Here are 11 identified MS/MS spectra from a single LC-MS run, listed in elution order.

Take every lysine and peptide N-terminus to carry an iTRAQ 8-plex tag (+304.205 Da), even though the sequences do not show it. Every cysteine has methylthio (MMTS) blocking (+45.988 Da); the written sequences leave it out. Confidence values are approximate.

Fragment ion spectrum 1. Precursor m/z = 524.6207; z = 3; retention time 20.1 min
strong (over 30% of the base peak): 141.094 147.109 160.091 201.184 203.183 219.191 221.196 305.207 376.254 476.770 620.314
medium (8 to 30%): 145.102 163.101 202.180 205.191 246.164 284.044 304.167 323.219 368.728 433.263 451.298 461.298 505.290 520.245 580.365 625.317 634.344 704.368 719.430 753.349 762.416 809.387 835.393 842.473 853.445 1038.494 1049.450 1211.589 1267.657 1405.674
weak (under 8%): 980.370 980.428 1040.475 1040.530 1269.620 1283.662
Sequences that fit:
  AEDSEREK: 99%
Calculated monoisotopic mass: 1570.8412 Da | Explained intensity: 21% | Cleavages seen: 6 of 7
Fragment matches: y2 (580.365) | y3(2+) (368.728) | y4(2+) (433.263) | y5(2+) (476.770) | b1 (376.254) | b2 (505.290) | b3 (620.314) | y3-17 (719.430)

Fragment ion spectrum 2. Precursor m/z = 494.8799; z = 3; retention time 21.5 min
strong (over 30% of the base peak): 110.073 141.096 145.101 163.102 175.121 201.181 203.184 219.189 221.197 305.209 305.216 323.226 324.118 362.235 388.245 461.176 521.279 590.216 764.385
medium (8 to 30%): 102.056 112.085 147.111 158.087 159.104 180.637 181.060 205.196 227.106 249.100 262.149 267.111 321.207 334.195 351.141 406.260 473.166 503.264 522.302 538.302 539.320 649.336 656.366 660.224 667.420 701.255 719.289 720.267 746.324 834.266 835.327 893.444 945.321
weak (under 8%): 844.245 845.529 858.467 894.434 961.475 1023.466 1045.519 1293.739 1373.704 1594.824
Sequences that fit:
  TDQDEEHCR: 99%
Calculated monoisotopic mass: 1481.6182 Da | Explained intensity: 30% | Cleavages seen: 8 of 8
Fragment matches: y1 (175.121) | y2 (324.118) | y3 (461.176) | y4 (590.216) | b1 (406.260) | b2 (521.279) | b3 (649.336) | b4 (764.385) | y5-18 (701.255) | y7-17 (945.321) | y7-17(2+) (473.166) | immonium E (102.056) | immonium H (110.073)

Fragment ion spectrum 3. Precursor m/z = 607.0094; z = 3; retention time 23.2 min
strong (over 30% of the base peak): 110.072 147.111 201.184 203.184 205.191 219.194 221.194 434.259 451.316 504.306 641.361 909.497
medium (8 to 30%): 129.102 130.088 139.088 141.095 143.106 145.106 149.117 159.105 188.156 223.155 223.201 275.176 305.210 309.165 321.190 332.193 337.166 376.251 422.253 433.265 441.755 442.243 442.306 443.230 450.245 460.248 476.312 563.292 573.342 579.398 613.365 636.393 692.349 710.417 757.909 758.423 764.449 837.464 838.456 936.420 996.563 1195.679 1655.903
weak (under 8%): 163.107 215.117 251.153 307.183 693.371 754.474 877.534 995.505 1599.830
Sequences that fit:
  EEEEDKK: 90%
Calculated monoisotopic mass: 1818.0139 Da | Explained intensity: 11% | Cleavages seen: 5 of 6
Fragment matches: y1 (451.316) | y2(2+) (442.306) | b1 (434.259) | b2 (563.292) | b3 (692.349) | b5 (936.420) | intact tag (305.210)

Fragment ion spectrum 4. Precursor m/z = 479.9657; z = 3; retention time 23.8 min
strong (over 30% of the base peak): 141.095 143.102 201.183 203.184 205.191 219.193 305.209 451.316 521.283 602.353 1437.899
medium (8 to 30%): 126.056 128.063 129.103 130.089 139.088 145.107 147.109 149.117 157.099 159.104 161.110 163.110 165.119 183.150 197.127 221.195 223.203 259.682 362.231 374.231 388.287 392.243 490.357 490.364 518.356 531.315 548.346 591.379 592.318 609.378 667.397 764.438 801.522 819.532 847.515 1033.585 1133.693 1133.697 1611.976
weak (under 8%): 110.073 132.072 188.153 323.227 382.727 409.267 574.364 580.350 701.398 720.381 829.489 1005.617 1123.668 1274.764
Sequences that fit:
  SRAPISAK: 90%
Calculated monoisotopic mass: 1436.8925 Da | Explained intensity: 22% | Cleavages seen: 5 of 7
Fragment matches: y1 (451.316) | y3 (609.378) | y5 (819.532) | b1 (392.243) | b2 (548.346) | y5-18 (801.522) | b2-17 (531.315) | b3-17 (602.353) | a3 (591.379) | precursor (1437.899) | intact tag (305.209)

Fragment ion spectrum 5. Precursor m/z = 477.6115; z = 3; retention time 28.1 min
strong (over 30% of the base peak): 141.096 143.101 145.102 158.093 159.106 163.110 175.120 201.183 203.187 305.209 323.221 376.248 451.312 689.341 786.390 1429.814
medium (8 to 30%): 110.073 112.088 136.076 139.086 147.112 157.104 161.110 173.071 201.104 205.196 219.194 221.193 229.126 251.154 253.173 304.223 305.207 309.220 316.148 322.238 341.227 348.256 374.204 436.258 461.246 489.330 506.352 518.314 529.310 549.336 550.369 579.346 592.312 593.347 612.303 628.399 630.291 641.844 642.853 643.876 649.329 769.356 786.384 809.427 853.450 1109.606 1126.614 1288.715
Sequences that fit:
  ALRPPMSQAR: 99%
Calculated monoisotopic mass: 1429.8131 Da | Explained intensity: 34% | Cleavages seen: 8 of 9
Fragment matches: y1 (175.120) | y4 (461.246) | y6 (689.341) | y7 (786.390) | b1 (376.248) | b2 (489.330) | b3(2+) (323.221) | b7(2+) (529.310) | b8(2+) (593.347) | y1-17 (158.093) | y2-17 (229.126) | y7-17 (769.356) | b3-17 (628.399) | a1 (348.256) | immonium R-17 (112.088)

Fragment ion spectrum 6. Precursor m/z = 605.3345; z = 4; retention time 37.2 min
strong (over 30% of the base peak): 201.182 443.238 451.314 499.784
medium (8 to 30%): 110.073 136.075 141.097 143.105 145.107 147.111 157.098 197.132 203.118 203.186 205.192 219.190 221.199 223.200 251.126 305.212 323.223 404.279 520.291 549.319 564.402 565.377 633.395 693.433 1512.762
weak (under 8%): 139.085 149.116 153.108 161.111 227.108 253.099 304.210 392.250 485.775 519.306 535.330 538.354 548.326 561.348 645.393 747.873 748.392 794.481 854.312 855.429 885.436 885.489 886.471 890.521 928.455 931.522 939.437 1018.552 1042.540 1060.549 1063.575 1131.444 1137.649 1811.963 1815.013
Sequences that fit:
  LTHNDIVATTYLSM(+15.99)SK: 90%
Calculated monoisotopic mass: 2417.3086 Da | Explained intensity: 33% | Cleavages seen: 5 of 15
Fragment matches: y1 (451.314) | y2 (538.354) | b5 (885.489) | b5(2+) (443.238) | b6(2+) (499.784) | b7(2+) (549.319) | immonium H (110.073) | immonium Y (136.075) | intact tag (305.212)

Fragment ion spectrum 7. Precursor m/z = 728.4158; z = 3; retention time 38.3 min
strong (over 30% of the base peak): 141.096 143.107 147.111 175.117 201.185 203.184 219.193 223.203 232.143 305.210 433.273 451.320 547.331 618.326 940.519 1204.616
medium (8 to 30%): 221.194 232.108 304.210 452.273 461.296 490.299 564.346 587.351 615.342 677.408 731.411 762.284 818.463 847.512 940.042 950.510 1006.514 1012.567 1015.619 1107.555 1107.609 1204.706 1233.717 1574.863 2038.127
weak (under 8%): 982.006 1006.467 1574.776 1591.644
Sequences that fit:
  QNKPTGFALGSIEGR: 99%
Calculated monoisotopic mass: 2182.2320 Da | Explained intensity: 27% | Cleavages seen: 7 of 14
Fragment matches: y1 (175.117) | y2 (232.143) | y6 (618.326) | y7 (731.411) | y10 (1006.514) | y12 (1204.616) | b1 (433.273)

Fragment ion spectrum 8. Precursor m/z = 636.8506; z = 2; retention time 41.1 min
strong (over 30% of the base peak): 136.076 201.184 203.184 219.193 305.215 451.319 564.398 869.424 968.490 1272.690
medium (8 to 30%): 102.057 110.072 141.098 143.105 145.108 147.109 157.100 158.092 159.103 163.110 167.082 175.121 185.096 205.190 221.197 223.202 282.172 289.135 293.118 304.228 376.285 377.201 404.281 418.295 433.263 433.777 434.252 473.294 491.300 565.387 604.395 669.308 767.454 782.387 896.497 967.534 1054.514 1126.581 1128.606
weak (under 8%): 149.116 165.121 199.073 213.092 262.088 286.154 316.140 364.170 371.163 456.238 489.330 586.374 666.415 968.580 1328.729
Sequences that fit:
  VSIYEAMR: 99%
Calculated monoisotopic mass: 1271.6851 Da | Explained intensity: 37% | Cleavages seen: 7 of 7
Fragment matches: y1 (175.121) | y3 (377.201) | y5 (669.308) | y6 (782.387) | y7 (869.424) | b1 (404.281) | b3 (604.395) | b4 (767.454) | b5 (896.497) | b6 (967.534) | y1-17 (158.092) | y2-17 (289.135) | b2-18 (473.294) | a1 (376.285) | precursor (1272.690) | immonium E (102.057) | immonium Y (136.076) | intact tag (305.215)

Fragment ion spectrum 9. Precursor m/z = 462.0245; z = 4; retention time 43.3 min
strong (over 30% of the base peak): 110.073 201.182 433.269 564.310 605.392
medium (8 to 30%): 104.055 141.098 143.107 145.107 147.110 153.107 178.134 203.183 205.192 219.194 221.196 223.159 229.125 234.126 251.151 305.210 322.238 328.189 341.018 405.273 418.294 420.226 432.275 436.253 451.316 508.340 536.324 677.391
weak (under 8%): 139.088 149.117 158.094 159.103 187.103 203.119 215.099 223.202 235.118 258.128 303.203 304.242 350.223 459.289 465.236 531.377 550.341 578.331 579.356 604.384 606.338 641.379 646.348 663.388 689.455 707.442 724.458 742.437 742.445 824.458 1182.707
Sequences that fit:
  QMVIDVLHPGK: 99%
Calculated monoisotopic mass: 1844.0803 Da | Explained intensity: 51% | Cleavages seen: 7 of 10
Fragment matches: y1 (451.316) | y2 (508.340) | y3 (605.392) | y3(2+) (303.203) | y4 (742.445) | y8 (1182.707) | b1 (433.269) | b2 (564.310) | b3 (663.388) | b3-17 (646.348) | a1 (405.273) | a2 (536.324) | int HP (235.118) | int LH (251.151) | immonium M (104.055) | immonium H (110.073) | intact tag (305.210)

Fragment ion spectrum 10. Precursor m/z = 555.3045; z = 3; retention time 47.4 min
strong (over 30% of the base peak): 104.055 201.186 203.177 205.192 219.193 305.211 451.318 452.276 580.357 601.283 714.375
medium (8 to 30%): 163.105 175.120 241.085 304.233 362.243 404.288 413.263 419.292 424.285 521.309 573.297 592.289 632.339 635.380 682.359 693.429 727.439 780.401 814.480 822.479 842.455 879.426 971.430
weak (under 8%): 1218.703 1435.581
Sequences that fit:
  FCIQEIEK: 99%
Calculated monoisotopic mass: 1662.8935 Da | Explained intensity: 40% | Cleavages seen: 6 of 7
Fragment matches: y1 (451.318) | y2 (580.357) | y4 (822.479) | b1 (452.276) | b2 (601.283) | b3 (714.375) | a1 (424.285) | intact tag (305.211)

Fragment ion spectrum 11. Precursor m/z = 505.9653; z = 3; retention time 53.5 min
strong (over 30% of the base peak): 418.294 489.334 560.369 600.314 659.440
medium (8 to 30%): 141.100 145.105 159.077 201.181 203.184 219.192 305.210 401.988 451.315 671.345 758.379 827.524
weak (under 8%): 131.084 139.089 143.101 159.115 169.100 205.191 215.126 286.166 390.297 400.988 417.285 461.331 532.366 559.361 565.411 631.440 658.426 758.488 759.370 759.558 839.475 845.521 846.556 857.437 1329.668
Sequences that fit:
  LAAVVSACK: 99%
Calculated monoisotopic mass: 1514.8774 Da | Explained intensity: 72% | Cleavages seen: 8 of 8
Fragment matches: y1 (451.315) | y2 (600.314) | y3 (671.345) | y4 (758.379) | y5 (857.437) | b1 (418.294) | b2 (489.334) | b3 (560.369) | b4 (659.440) | b6 (845.521) | b6-18 (827.524) | a1 (390.297) | a2 (461.331) | a3 (532.366) | a4 (631.440) | int SA (159.077) | intact tag (305.210)

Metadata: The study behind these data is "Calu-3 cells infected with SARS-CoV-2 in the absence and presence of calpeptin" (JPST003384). The sample analysed here came from Homo sapiens. The study examines how the proteome of the human lung adenocarcinoma cell line Calu-3 changes on SARS-CoV-2 infection. Infection was done with and without calpeptin, a cysteine protease inhibitor that acts on the viral protease Mpro and on host cathepsin L and calpain. Each sample was fractionated, apparently by cation exchange, and the fractions were analysed by LC-MS/MS. The sample: strain: Calu-3; material: cells. Digestion: trypsin. Recorded on TripleTOF 5600.